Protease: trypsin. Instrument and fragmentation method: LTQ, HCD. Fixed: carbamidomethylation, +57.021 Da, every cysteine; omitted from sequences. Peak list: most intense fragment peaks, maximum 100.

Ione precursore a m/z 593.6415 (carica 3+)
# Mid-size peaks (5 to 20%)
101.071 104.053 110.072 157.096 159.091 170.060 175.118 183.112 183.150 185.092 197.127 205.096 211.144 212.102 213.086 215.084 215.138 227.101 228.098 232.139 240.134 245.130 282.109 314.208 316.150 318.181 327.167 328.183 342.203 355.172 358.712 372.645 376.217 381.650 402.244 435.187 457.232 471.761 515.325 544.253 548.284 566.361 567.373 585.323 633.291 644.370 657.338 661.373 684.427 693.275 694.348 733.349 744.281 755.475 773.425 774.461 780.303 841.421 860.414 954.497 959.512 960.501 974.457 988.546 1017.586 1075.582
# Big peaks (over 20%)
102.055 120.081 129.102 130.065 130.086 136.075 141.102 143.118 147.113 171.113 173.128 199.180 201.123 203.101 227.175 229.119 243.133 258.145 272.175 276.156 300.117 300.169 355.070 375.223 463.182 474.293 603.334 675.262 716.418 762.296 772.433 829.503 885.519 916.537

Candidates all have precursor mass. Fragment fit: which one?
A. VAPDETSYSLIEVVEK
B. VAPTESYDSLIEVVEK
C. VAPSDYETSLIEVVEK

Option C, VAPSDYETSLIEVVEK.

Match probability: 99%
Annotation: 102.06 imm(E) | 129.10 y1-H2O | 130.09 y1-NH3 | 136.08 imm(Y) | 143.12 a2 | 147.11 y1 | 171.11 b2 | 258.15 y2-H2O | 276.16 y2 | 282.11 int. PSD-H2O | 300.12 int. PSD | 314.21 int. SLI | 342.20 int. IEV | 358.71 y6²⁺ | 375.22 y3 | 457.23 int. EVVE | 463.18 int. PSDY | 474.29 y4 | 585.32 y5-H2O | 603.33 y5 | 633.29 b6 | 693.28 int. PSDYET | 716.42 y6 | 829.50 y7 | 916.54 y8 | 1017.59 y9